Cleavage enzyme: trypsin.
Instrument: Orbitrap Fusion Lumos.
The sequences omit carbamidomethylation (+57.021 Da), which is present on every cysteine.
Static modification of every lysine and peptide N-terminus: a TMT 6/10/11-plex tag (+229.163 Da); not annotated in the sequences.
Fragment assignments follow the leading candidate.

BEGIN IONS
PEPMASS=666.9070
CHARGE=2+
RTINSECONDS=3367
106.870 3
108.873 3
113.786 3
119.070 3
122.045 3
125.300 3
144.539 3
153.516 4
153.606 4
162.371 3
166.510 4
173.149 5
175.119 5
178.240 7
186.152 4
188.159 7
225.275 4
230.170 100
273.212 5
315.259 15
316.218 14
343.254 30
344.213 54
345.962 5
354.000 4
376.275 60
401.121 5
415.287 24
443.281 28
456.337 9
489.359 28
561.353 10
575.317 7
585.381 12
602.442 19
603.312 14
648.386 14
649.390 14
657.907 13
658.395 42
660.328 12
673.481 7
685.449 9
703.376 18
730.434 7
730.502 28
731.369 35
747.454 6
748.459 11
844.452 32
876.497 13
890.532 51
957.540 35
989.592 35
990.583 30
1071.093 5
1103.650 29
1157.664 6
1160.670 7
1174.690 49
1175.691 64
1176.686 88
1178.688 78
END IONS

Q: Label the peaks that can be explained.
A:
230.170 intact tag
376.275 y(1)
344.213 b(1)
890.532 y(6)
658.395 p-NH3++
989.592 y(7)
731.369 b(5)
957.540 b(7)
844.452 b(6)
730.502 y(5)
443.281 b(2)
489.359 y(2)
415.287 a(2)
602.442 y(3)
703.376 a(5)
316.218 a(1)
603.312 b(3)
657.907 p-H2O++
660.328 b(4)
673.481 y(4)
575.317 a(3)

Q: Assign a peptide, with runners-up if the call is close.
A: NVCGALIK, 0.99